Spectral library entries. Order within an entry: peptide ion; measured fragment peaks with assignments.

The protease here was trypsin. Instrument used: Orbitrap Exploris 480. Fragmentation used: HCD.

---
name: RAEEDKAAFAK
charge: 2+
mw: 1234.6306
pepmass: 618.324
MZ: [104.4238, 108.9703, 111.6092, 120.0817, 129.1030, 130.0875, 147.1137, 165.1864, 191.1194, 200.1402, 218.1517, 219.1134, 231.7334, 338.0626, 365.2223, 376.1981, 391.6942, 400.7050, 422.2237, 436.2130, 436.2696, 436.7162, 449.2303, 471.7395, 474.2323, 486.2322, 487.2427, 495.7527, 500.7497, 509.7560, 522.7629, 531.2783, 545.2728, 546.2991, 554.2758, 595.3159, 600.8199, 601.2600, 602.2709, 609.3173, 635.3882, 654.3732, 675.3487, 729.3553, 761.3697, 782.3917, 800.3911, 804.3539, 843.4437, 871.4293, 990.5039, 991.5198, 1018.5021, 1061.5472, 1089.5476, 1197.5378]
ab: [913, 1060, 1002, 4236, 6907, 2064, 5918, 1040, 1484, 2193, 8079, 1319, 1139, 1162, 6214, 2092, 3868, 1792, 1081, 1470, 1634, 1645, 1454, 4213, 1973, 2384, 3397, 7427, 1377, 3360, 1311, 7994, 3985, 2765, 6204, 4325, 1231, 10000, 2173, 9255, 3339, 1199, 1948, 3311, 1585, 1678, 4126, 1442, 2739, 8163, 3798, 1572, 8051, 2041, 4855, 1157]
assignment: [null, null, null, "immonium F", "y1-H2O+", "y1-NH3+", "y1+", null, "internal AF-CO", "y2-H2O+", "y2+", "internal AF", null, null, "y3+", null, "b7-H2O++", "b7++", null, "b8++", null, "b8++ 13C", null, null, null, "b4+", null, "y9-H2O++", "b9-H2O++", "b9++", null, "y10-H2O++", "b10++", null, null, null, null, "b5+", null, "prec-H2O++", "y6+", null, null, "b6+", null, "b7-H2O+", "b7+", null, null, "b8+", "y9-H2O+", null, "b9+", "y10-H2O+", "b10+", null]
Estimated confidence: 99%

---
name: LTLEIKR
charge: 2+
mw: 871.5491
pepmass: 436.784
MZ: [110.0720, 116.0715, 125.1083, 129.1029, 129.1146, 136.0764, 141.0667, 142.1240, 143.1186, 152.1075, 169.0624, 169.1353, 171.1142, 173.1298, 175.1199, 175.1367, 186.0884, 187.1452, 197.1303, 197.1659, 198.1257, 201.1263, 209.1048, 215.1403, 216.1353, 240.1371, 243.1353, 245.1267, 264.1705, 269.1273, 273.1377, 285.1573, 287.1382, 292.6659, 301.1324, 303.2180, 304.1637, 306.6622, 310.2141, 312.1937, 315.1762, 329.7170, 330.2239, 353.2221, 361.2226, 371.2392, 372.1685, 379.2106, 380.2432, 385.2354, 394.2401, 400.2192, 413.2401, 416.3014, 417.2471, 427.7798, 432.4955, 432.7498, 447.2643, 457.2691, 461.7491, 466.2350, 470.2545, 472.5995, 473.2554, 475.2590, 476.2497, 492.2856, 501.2547, 514.2844, 522.8070, 528.2846, 529.2783, 539.3046, 539.6403, 545.3438, 546.2856, 558.3270, 572.2896, 589.3341, 626.8553, 627.3684, 628.3535, 629.3208, 641.3992, 655.3722, 658.3218, 658.4281, 659.3720, 688.4048, 708.3889, 708.9069, 741.4607, 742.3992, 757.4136, 759.4767, 769.4569, 787.4647, 829.4285, 874.5065]
ab: [4817, 373, 324, 6562, 300, 1742, 415, 851, 1040, 461, 391, 751, 449, 1685, 2979, 306, 1891, 4280, 1152, 356, 458, 355, 781, 3760, 1671, 677, 689, 302, 261, 285, 291, 486, 299, 504, 681, 464, 730, 843, 517, 309, 419, 3137, 305, 362, 977, 413, 339, 430, 2852, 723, 692, 235, 349, 2266, 2622, 691, 591, 300, 388, 343, 267, 349, 330, 524, 314, 518, 2690, 507, 341, 244, 1086, 833, 397, 388, 375, 5024, 5664, 1675, 452, 3589, 989, 464, 246, 608, 355, 245, 276, 10000, 3499, 1804, 744, 472, 394, 489, 413, 5649, 756, 621, 374, 1410]
assignment: [null, null, null, null, "immonium R", null, null, null, null, null, null, null, null, null, "y1+", null, null, "a2+", "b2-H2O+", null, null, null, null, "b2+", null, null, null, null, "y4-H2O++", null, null, null, null, null, null, "y2+", null, null, "b3-H2O+", null, null, "y5++", null, null, null, "y6-H2O++", null, null, "y6++", null, null, null, null, "y3+", null, "prec-H2O++", null, null, null, "b4+", null, null, null, null, null, null, null, null, null, null, null, null, null, null, null, "y4+", null, null, null, null, null, null, null, null, "y5-NH3+", null, null, "y5+", null, null, null, null, "y6-H2O+", null, null, "y6+", null, null, null, null]
Estimated confidence: 99%